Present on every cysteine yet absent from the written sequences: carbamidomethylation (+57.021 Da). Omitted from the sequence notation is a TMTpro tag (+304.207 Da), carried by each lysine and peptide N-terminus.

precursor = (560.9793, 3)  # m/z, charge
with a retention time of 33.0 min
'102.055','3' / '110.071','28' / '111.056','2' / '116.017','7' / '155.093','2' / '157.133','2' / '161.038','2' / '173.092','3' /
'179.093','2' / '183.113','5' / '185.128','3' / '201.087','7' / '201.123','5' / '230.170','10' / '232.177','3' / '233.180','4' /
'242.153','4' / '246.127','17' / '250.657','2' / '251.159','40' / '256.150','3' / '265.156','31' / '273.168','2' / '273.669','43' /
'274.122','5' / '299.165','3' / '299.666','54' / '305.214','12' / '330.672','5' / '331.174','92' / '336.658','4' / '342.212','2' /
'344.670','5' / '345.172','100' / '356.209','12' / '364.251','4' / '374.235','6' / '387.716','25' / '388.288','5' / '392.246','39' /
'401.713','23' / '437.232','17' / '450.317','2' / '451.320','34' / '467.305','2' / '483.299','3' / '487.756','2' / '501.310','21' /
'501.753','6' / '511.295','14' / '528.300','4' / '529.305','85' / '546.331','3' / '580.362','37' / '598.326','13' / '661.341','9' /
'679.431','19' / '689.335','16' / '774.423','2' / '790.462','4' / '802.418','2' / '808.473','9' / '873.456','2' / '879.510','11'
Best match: SHCIAEVEK
Posterior probability: 99%
Mods: only the fixed ones
Share of listed intensity explained: 60%
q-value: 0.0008
Neutral mass: 1679.916 Da
Peak annotations: 451.320: y1 | 580.362: y2 | 679.431: y3 | 808.473: y4 | 879.510: y5 | 392.246: b1 | 529.305: b2 | 265.156: b2++ | 689.335: b3 | 345.172: b3++ | 802.418: b4 | 401.713: b4++ | 873.456: b5 | 437.232: b5++ | 501.753: b6++ | 790.462: y4-H2O | 511.295: b2-H2O | 256.150: b2-H2O++ | 364.251: a1 | 501.310: a2 | 661.341: a3 | 774.423: a4 | 157.133: int IA-CO | 173.092: int AE-CO | 185.128: int IA | 201.087: int AE | 246.127: int CI-CO | 274.122: int CI | 102.055: Imm-E | 110.071: Imm-H | 305.214: tag ion

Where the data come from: The sample material stems from Homo sapiens. Sample conditions: strain: PC3; fraction: 7. Digestion: trypsin. Mass spectrometer: Q Exactive. Fragmentation method: HCD.